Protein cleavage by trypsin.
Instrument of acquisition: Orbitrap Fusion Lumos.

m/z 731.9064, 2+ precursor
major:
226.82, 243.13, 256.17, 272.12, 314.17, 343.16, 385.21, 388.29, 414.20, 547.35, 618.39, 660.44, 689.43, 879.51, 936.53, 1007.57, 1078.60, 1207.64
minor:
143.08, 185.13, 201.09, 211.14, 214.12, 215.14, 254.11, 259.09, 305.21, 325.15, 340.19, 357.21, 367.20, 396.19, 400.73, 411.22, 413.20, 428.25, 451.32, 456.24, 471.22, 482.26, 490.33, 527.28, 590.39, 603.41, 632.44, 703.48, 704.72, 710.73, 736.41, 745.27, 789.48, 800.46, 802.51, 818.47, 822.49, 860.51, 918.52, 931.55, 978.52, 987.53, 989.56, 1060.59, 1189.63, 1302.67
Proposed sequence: AAIEAAGGK[+304.2071]IEE
Estimated probability: 99%
Modified residues: a TMTpro tag on K9
Theoretical neutral mass: 1461.8000 Da
Precursor neutral mass: 1461.798 Da
Peak identities: 822.49 (y4) | 879.51 (y5 +G) | 936.53 (y6 +G) | 1007.57 (y7 +A) | 1078.60 (y8 +A) | 1207.64 (y9 +E) | 143.08 (b2 +AA) | 256.17 (b3 +I) | 385.21 (b4 +E) | 456.24 (b5 +A) | 527.28 (b6 +A) | 259.09 (y2-H2O) | 918.52 (y6-H2O) | 989.56 (y7-H2O) | 1060.59 (y8-H2O) | 1189.63 (y9-H2O) | 367.20 (b4-H2O) | 357.21 (a4) | 428.25 (a5) | 254.11 (EAA-H2O internal) | 272.12 (EAA internal) | 314.17 (AIE internal) | 547.35 (GGK[+304.2071] internal) | 603.41 (GK[+304.2071]I internal) | 618.39 (AGGK[+304.2071] internal) | 660.44 (GGK[+304.2071]I internal) | 305.21 (cleaved tag)